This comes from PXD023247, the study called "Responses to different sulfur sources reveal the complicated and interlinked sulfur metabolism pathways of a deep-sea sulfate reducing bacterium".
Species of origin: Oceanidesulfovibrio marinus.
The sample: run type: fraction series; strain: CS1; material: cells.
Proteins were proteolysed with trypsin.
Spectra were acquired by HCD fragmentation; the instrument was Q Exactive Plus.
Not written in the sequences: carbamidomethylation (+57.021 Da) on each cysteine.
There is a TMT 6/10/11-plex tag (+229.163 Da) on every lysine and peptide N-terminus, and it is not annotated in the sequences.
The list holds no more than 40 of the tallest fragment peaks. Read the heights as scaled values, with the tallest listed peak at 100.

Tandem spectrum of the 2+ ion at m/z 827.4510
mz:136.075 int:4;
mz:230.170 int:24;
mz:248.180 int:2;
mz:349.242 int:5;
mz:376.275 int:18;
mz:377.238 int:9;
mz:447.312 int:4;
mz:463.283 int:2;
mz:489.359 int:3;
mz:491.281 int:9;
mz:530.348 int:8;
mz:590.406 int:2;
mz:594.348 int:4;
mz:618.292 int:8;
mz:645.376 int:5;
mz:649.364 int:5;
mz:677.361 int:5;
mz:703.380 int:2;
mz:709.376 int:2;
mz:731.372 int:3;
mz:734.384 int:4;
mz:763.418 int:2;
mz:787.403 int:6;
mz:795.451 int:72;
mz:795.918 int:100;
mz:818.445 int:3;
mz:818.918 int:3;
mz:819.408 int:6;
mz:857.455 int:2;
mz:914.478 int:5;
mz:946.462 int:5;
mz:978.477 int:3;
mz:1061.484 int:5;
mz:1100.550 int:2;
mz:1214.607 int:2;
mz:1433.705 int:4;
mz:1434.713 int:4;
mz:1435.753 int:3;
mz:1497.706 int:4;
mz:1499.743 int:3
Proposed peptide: GSEDIM[+15.9949]WTIK
Confidence in the match: 0.90
PTMs: oxidation on M6
Molecular formula: C68[13C]8H122N14[15N]2O22S
Error: +1.5 ppm
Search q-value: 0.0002
Species: Oceanidesulfovibrio marinus
Neutral mass: 1652.887 Da
Assigned peaks:
- y1, 376.275
- y2, 489.359
- y3, 590.406
- b4, 618.292
- b5, 731.372
- a5, 703.380
- precursor-CH4SO++, 795.451
- precursor-H2O++, 818.445
- tag ion, 230.170
Likely co-fragmented peptide: FNWGPDDM[+15.9949]AK (2+), giving y2 447.312, b2 491.281, y3 594.348, b3 677.361, y4 709.376, b4 734.384, b6 946.462, y7 978.477, b7 1061.484